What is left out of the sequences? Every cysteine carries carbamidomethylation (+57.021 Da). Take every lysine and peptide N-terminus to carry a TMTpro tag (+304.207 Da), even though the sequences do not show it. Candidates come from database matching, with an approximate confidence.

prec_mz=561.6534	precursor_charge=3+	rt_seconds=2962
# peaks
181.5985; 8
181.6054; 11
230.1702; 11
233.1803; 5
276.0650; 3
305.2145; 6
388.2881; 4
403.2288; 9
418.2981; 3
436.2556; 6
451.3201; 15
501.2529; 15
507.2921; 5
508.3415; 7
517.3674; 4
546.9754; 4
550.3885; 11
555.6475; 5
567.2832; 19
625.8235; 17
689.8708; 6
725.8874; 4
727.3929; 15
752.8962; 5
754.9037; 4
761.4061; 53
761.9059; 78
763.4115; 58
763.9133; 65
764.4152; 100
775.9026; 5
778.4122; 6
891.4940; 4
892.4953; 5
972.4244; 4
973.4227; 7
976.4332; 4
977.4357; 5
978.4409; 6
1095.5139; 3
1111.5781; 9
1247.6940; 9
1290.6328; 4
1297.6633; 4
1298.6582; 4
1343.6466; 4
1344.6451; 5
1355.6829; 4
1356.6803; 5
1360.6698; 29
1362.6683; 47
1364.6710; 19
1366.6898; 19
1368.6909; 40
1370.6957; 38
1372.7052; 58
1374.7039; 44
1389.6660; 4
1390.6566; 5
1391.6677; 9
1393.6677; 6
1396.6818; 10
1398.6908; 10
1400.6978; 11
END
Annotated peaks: nothing assigned
Putative IDs: no confident match

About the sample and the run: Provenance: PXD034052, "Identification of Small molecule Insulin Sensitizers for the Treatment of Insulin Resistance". This one is from Mus musculus. The proteins underwent trypsin digestion. Fragmentation was carried out by HCD, with Orbitrap Eclipse as the instrument.